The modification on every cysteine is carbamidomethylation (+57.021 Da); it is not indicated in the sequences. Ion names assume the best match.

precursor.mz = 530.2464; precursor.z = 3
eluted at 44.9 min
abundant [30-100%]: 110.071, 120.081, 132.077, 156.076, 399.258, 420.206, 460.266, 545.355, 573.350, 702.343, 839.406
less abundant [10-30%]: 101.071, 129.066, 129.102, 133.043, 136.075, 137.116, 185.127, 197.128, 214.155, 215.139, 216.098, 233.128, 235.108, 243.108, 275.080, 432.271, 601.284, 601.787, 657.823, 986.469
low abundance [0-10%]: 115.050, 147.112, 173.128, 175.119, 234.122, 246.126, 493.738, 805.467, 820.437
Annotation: 185.127 is y1 +R[+10.0083] | 399.258 is y3 +LT | 702.343 is y6 +GMD | 839.406 is y7 +H | 420.206 is y7++ | 986.469 is y8 +F | 493.738 is y8++ | 601.284 is y10++ +TN | 657.823 is y11++ +L | 275.080 is b2 +NC | 197.128 is int LT-H2O | 215.139 is int LT | 216.098 is int TN | 110.071 is immonium H | 120.081 is immonium F | 133.043 is immonium C(cam) | 601.787 is y10++ iso1
Possible identities:
#1 NCLTNFHGMDLTR[+10.0083] - 99%
Monoisotopic mass: 1587.7162 Da | Precursor error: +0.8 ppm | Share of listed intensity explained: 54% | Bond coverage: 7 of 12 | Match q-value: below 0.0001 | Precursor neutral mass: 1587.717 Da

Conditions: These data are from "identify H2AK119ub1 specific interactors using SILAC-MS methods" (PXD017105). Derived from Homo sapiens. Recorded for this sample: strain: HEK293T; material: nuclear extract pull-down; extract: mononucleosome pull-down, in-gel digest; bait: H2AK119ub1 mononucleosome and unmodified H2A mononucleosome mixed. Peptides were produced with trypsin as the protease. For these measurements the instrument was Q Exactive and fragmentation was done by HCD.